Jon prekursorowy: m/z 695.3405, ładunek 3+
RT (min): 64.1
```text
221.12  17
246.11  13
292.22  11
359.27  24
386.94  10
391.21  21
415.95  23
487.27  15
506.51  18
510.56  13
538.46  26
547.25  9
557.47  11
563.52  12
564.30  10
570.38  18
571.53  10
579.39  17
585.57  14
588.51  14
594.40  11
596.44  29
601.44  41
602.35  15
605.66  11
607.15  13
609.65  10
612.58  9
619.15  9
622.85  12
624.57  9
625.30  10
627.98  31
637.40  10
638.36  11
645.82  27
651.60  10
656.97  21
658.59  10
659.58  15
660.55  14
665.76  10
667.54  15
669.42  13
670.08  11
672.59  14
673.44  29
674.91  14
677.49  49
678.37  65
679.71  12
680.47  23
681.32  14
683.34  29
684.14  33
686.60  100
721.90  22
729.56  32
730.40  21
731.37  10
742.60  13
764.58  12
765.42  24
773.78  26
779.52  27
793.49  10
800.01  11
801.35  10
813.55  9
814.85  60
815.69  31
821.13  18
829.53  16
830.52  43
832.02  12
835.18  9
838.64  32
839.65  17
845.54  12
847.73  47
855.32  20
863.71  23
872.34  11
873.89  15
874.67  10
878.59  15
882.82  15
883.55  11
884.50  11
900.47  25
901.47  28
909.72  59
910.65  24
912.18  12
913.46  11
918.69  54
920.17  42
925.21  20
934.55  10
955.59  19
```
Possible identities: {"TFAAFSSDLDQATQNQLAR": "99%"}
Chemical formula: C89H138N26O32 | Calculated monoisotopic mass: 2082.9970 Da | Share of listed intensity explained: 28% | Stretches of unproven order: T1-F2, S7-Q11
Fragment ions: {"y2": 246.11, "y3": 359.27, "b4": 391.21, "y4": 487.27, "b5": 538.46, "y5": 601.44, "y5 iso1": 602.35, "b6": 625.30, "b12^2": 627.98, "b13^2": 678.37, "y6": 729.56, "b14^2": 742.60, "y7": 830.52, "y15^2": 847.73, "b16^2": 863.71, "y8": 901.47, "y17^2": 918.69, "b17^2": 920.17, "b18^2": 955.59}

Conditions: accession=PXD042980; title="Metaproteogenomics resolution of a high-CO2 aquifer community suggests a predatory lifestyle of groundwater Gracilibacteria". Metaproteogenomics of a high-CO2 cold-water geyser groundwater community enriched in Gracilibacteria, sampled over a 12-day time series. Groundwater was sequentially filtered onto 0.2-µm and 0.1-µm filters; metaproteomes were measured for a time series of 0.2-µm filters, pooled size fractions and a bulk 0.1-µm filter to infer Gracilibacteria lifestyle from expressed proteins. The proteins had been digested by trypsin. How were the spectra acquired? On LTQ Orbitrap Elite, using CID. MS2 resolution: low (0.5 m/z tolerance).